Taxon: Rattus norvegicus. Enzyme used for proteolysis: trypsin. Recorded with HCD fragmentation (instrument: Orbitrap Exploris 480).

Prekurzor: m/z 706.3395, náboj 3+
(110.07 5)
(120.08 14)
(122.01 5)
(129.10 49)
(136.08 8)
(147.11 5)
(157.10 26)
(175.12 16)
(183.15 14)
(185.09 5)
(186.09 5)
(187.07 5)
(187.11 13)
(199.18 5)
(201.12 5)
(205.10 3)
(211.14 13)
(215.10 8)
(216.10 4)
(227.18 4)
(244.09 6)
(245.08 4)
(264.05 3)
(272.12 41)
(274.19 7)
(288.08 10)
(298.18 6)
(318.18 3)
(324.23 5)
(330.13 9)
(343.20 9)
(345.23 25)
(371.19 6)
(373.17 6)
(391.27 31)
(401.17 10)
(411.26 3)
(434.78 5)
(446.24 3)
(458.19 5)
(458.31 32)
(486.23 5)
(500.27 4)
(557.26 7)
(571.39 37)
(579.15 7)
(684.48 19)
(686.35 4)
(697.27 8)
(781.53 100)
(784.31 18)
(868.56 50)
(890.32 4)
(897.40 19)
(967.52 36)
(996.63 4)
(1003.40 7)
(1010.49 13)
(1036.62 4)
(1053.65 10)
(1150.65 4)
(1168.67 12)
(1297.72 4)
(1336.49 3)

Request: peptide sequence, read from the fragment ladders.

The uncharged mass of the precursor at m/z 706.3395 (3+) is 2115.997 Da.

y ladder, starting at 19.018 for water plus a proton, read from the C-terminus:
y1 175.12: +156.10 = R
y2 274.19: +99.07 = V
y3 345.23: +71.04 = A
y4 458.31: +113.08 = L/I
y5 571.39: +113.08 = L/I
y6 684.48: +113.09 = L/I
y7 781.53: +97.05 = P
y8 868.56: +87.03 = S
y9 996.63: +128.07 = Q
y10 1053.65: +57.02 = G
y11 1168.67: +115.02 = D
y12 1297.72: +129.05 = E
Intact peptide (MH+) less the final y ion: 819.28 = a gap, left open

b ions, from the N-terminus, starting at a proton (1.007):
b? 157.10: +156.09 = a gap that may be R, or G + V (this step gives no order)
b? 272.12: +115.02 = D
b? 371.19: +99.07 = V
b? 557.26: +186.07 = a gap that may be W, or A + D, or E + G (this step gives no order)
b? 1336.49: +779.23 = a gap, left open

Between the cleavages of b 557.26 and y 1297.72, by the precursor mass: 263.03 = a gap that may be C(+45.99) + N (this step gives no order)

Sequence with mass gaps: [gap 156.09]DV[gap 186.07][gap 263.03]EDGQSPLLLAVR. Any L could be I.

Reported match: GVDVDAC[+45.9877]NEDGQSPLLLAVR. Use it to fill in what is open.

156.09 = GV (calculated 156.090)
186.07 = DA (calculated 186.064)
263.03 = C[+45.9877]N (calculated 263.040)
Total: 2115.993 Da calculated, 2115.997 Da from the precursor.

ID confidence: 99%
Ion assignments:
ion	m/z
y1	175.12
y2	274.19
y3	345.23
y4	458.31
y5	571.39
y6	684.48
y7	781.53
y7++	391.27
y8	868.56
y8++	434.78
y9	996.63
y10	1053.65
y11	1168.67
y12	1297.72
b2	157.10
b3	272.12
b4	371.19
b6	557.26
b13	1336.49
y10-NH3	1036.62
y11-H2O	1150.65
a2	129.10
a4	343.20
int. PL-CO	183.15
int. SP	185.09
int. GQ	186.09
int. DA	187.07
int. VD-CO	187.11
int. LL-CO	199.18
int. PL	211.14
int. VD	215.10
int. QS	216.10
int. LL	227.18
int. NE	244.09
int. ED	245.08
int. C[+45.9877]N	264.05
int. SPL	298.18
int. PLL	324.23
int. DVD	330.13
int. DVDA	401.17
int. SPLL	411.26